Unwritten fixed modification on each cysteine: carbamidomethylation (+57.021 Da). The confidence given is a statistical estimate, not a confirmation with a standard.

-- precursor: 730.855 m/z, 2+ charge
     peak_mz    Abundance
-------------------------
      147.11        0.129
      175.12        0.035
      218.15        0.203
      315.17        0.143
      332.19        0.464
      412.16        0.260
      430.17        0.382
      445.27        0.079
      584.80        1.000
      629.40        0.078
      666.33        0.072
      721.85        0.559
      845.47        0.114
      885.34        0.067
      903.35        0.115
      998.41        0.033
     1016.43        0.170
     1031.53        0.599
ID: EYHGETDALINAK
ID confidence: firm
Calculated mass: 1459.6943 Da
Bond coverage: 10 of 12
What each peak is: y1 (147.11), y2 (218.15), y3-NH3 (315.17), y3 (332.19), b3-H2O (412.16), b3 (430.17), y4 (445.27), y11++ (584.80), y6 (629.40), y12++ (666.33), prec-H2O++ (721.85), y8 (845.47), b8-H2O (885.34), b8 (903.35), b9-H2O (998.41), b9 (1016.43), y10 (1031.53)

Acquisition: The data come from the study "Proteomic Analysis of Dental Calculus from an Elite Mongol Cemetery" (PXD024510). Sample conditions: organism: Homo sapiens; material: dental calculus (archaeological); extract: SP3 protein extraction, trypsin digest. The sample was digested using trypsin. Instrument for these spectra: Q Exactive.